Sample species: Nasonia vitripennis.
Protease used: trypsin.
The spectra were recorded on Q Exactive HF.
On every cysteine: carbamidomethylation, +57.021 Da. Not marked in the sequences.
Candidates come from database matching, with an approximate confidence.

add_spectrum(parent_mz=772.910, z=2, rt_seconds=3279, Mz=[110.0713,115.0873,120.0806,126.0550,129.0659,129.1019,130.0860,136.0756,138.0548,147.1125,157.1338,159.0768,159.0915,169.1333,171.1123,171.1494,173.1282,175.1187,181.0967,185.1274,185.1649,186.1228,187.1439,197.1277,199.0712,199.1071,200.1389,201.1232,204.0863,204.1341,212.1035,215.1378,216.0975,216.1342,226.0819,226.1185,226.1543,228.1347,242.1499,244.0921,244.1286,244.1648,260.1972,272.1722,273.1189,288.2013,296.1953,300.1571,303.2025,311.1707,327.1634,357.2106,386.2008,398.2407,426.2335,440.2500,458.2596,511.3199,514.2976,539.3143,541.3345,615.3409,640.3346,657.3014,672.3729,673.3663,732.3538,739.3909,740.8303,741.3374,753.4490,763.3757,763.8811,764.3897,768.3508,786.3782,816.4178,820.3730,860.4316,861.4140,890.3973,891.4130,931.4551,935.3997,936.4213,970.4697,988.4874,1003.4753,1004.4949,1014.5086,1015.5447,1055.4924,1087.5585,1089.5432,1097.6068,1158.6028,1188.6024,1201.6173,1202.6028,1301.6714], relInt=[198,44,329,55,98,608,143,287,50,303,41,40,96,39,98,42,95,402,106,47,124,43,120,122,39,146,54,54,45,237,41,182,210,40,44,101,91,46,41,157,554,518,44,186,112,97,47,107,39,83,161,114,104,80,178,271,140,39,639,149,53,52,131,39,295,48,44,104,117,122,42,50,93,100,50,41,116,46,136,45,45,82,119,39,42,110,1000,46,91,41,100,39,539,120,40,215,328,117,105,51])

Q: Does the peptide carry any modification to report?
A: No, none.

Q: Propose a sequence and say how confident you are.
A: SGVLTVGCVGTPNVGK (99%)

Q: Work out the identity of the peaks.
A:
988.49	y10
514.30	y5
129.10	y1-H2O
244.13	b3
1087.56	y11
1188.60	y12
147.11	y1
672.37	y7
440.25	b5-H2O
204.13	y2
539.31	b6-H2O
130.09	y1-NH3
458.26	b5
357.21	b4
970.47	y10-H2O
226.12	b3-H2O
764.39	parent-NH3++
311.17	PNV internal
615.34	y6
186.12	y2-H2O
216.13	a3
303.20	y3

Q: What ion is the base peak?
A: m/z 988.4874 is labelled y10, which refers to the last 10 residues (GCVGTPNVGK), charge 1+.

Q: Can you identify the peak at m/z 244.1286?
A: The ion b3 gives the peak at m/z 244.1286; it corresponds to the first 3 residues (SGV), charge 1+.

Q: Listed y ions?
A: y1, y2, y3, y5, y6, y7, y10, y11 and y12.

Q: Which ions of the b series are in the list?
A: b3, b4 and b5.